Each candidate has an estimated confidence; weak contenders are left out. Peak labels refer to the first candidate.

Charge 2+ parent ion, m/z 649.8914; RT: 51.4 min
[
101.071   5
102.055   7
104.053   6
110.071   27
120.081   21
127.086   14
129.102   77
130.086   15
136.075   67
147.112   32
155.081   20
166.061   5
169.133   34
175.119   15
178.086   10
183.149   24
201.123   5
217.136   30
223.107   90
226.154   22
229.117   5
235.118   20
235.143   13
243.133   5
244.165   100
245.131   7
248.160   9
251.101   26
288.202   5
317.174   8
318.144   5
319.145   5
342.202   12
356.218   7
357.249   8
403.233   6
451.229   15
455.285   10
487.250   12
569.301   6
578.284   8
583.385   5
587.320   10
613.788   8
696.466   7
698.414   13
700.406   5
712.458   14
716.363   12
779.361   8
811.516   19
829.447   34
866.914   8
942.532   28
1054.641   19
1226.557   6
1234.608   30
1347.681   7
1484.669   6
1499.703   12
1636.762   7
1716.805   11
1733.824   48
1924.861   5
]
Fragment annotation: E immonium at 102.06 | M immonium at 104.05 | y(1)-H2O at 129.10 | y(1)-NH3 at 130.09 | y(1) at 147.11 | a(2) at 217.14 | y(2)-H2O at 226.15 | y(2) at 244.17 | b(2) at 245.13 | int. VEL at 342.20 | int. ELL at 356.22 | y(3) at 357.25 | int. VELL at 455.29 | b(5) at 587.32 | y(6) at 712.46 | b(6) at 716.36 | b(7) at 829.45 | b(8) at 942.53 | y(9) at 1054.64
Call: LMDKVELLLPK, probability 99%
Modifications: none; Molecular formula: C60H107N13O16S; Calculated monoisotopic mass: 1297.7679 Da; Mass error: +0.2 ppm; Intensity explained: 39%; Cleavages seen: 7 of 10; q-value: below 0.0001; Protein's organism: Mus musculus; Precursor neutral mass: 1297.768 Da; Order not fixed by the main ion series: L1-M2, D3-V5

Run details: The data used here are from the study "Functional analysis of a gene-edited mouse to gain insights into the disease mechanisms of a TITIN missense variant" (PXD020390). The sample was obtained from Mus musculus. Heart proteins fractionated into myofilament and cytoplasmic fractions; digestion on S-Trap 96-well plates following the manufacturer's protocol; LC-MS/MS on a Q Exactive. Experimental condition: material: heart. Cleavage enzyme: trypsin. Instrument of acquisition: Q Exactive.